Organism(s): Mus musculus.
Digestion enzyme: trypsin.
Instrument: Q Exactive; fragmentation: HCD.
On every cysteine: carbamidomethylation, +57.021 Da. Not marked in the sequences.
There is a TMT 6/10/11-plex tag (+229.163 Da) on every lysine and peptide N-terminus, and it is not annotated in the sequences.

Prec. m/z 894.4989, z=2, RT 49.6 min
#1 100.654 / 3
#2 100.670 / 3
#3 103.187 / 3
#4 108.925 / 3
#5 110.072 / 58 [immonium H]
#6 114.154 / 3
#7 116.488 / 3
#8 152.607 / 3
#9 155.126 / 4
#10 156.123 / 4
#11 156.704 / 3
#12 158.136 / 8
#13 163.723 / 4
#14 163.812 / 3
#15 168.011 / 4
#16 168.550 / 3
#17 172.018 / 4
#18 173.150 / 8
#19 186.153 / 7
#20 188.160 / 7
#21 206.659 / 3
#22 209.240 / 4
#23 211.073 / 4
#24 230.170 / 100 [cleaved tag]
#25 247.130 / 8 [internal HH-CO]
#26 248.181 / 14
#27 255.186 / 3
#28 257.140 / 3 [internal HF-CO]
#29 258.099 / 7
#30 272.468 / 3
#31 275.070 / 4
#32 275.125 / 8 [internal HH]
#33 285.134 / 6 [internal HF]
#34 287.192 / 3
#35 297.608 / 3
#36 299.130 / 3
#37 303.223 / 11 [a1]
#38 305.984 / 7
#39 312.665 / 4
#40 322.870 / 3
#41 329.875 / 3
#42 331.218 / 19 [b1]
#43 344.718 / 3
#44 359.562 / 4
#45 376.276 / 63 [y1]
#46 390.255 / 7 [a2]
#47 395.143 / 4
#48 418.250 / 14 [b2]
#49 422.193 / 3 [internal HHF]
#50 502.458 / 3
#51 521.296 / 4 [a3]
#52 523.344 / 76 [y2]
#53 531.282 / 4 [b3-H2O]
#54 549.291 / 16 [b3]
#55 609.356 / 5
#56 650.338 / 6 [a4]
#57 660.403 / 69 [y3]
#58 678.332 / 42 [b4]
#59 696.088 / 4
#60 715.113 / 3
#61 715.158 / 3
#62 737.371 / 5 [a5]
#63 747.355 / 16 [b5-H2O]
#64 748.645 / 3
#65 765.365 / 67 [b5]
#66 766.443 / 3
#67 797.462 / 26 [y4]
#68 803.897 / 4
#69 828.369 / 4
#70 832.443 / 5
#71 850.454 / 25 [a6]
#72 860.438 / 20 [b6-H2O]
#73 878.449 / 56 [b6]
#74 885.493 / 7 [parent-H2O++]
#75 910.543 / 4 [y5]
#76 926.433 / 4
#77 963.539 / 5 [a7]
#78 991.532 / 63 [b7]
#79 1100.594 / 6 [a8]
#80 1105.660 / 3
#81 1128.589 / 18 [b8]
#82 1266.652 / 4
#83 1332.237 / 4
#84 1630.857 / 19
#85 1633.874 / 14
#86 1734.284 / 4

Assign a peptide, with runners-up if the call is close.
TSMESLIHHFK (prob. 0.99)

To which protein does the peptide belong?
NADH dehydrogenase [ubiquinone] iron-sulfur protein 2, mitochondrial (Ndufs2, Q91WD5), residues 373 to 383.

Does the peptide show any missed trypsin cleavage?
It has none.

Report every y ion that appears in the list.
y1, y2, y3, y4 and y5.

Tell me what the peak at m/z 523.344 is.
Peak m/z 523.344 -> y2: the last 2 residues (FK), charge 1+.